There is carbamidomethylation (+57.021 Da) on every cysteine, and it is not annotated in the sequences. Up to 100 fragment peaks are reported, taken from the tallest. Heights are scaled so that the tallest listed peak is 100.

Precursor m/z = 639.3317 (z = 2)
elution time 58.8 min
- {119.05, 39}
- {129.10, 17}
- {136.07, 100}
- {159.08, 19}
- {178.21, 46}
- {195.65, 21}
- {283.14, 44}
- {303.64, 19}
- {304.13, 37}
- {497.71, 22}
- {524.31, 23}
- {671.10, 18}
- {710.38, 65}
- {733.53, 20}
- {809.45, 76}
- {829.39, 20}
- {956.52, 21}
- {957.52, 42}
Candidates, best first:
1. ASYFVWTYLK - 99%
Modified residues: none; Chemical formula: C65H88N12O15; Monoisotopic mass: 1276.6492 Da; Precursor mass error: -0.3 ppm; Explained intensity: 55%; Bonds covered: 5 of 9; From protein: CoA binding domain protein (MSMEI_0231, I7FVU5); Neutral mass: 1276.649 Da; Residues the ladder does not order: A1-S2, T7-K10
Fragment assignments: 136.07 [immonium Y] | 809.45 [y6] | 710.38 [y5] | 304.13 [b3-H2O] | 524.31 [y4] | 956.52 [y7] | 159.08 [b2] | 129.10 [y1-H2O]

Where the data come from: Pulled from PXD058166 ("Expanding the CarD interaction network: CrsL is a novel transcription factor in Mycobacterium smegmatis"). Sample organism: Mycolicibacterium smegmatis. Recorded for this sample: material: cells; genotype: CarD-FLAG; treatment: anhydrotetracycline induction; dose: 1 ng/mL anhydrotetracycline; time: stationary phase (24 h); medium: Middlebrook 7H9 with 0.2% glycerol and 0.05% Tween 80; extract: anti-FLAG immunoprecipitation eluate. Proteolytic enzyme: trypsin. Data were collected with HCD fragmentation on Orbitrap Fusion Lumos.